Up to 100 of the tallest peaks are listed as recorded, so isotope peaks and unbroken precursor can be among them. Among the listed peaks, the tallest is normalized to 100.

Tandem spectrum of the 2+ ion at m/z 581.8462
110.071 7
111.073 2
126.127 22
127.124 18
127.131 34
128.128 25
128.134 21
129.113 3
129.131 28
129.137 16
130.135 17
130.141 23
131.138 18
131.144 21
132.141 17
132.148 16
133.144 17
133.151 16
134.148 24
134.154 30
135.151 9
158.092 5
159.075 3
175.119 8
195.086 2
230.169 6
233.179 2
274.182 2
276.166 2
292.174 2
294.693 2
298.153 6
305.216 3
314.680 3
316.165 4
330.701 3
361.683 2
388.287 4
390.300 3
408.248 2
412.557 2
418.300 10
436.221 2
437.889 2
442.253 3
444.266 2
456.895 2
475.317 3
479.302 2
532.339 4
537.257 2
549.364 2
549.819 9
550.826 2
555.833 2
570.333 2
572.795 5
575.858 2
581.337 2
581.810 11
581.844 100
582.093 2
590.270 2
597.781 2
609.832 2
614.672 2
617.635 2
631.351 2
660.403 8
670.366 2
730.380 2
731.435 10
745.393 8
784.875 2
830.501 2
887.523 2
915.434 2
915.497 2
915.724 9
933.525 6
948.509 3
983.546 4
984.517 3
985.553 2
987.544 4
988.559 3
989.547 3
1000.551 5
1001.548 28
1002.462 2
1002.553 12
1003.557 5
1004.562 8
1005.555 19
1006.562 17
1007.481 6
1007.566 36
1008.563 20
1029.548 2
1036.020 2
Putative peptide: (+304.21)-LGGQAVGTR (prob. 99%)
Chemical formula: C43[13C]7H88N14[15N]2O15
Explained intensity: 64%
Cleavages seen: 8 of 8
Protein match: Laminin subunit alpha-5 (LAMA5, O15230)
Position in protein: 2250-2258
Species: Homo sapiens
Observed mass: 1161.678 Da
Order taken from the database: none
Explained peaks: 126.127 reporter ion; 127.124 reporter ion; 127.131 reporter ion; 128.128 reporter ion; 128.134 reporter ion; 129.113 imm(R); 129.131 reporter ion; 129.137 reporter ion; 130.135 reporter ion; 130.141 reporter ion; 131.138 reporter ion; 131.144 reporter ion; 132.141 reporter ion; 132.148 reporter ion; 133.144 reporter ion; 133.151 reporter ion; 134.148 reporter ion; 134.154 reporter ion; 135.151 reporter ion; 158.092 y1-NH3; 175.119 y1; 276.166 y2; 305.216 cleaved tag; 316.165 y3-NH3; 390.300 a1; 418.300 b1; 475.317 b2; 532.339 b3; 581.844 p++; 631.351 y6; 660.403 b4; 670.366 y7-H2O; 731.435 b5; 745.393 y8; 830.501 b6; 887.523 b7; 988.559 b8

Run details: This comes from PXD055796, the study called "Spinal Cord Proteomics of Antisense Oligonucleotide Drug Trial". The sample was sourced from Homo sapiens. Conditions of this sample: run type: fraction series; material: spinal cord tissue; extract: high-pH reversed-phase peptide fraction; fraction: 86. Proteolytic enzyme: trypsin. The instrument was Orbitrap Astral, and the fragmentation method was HCD.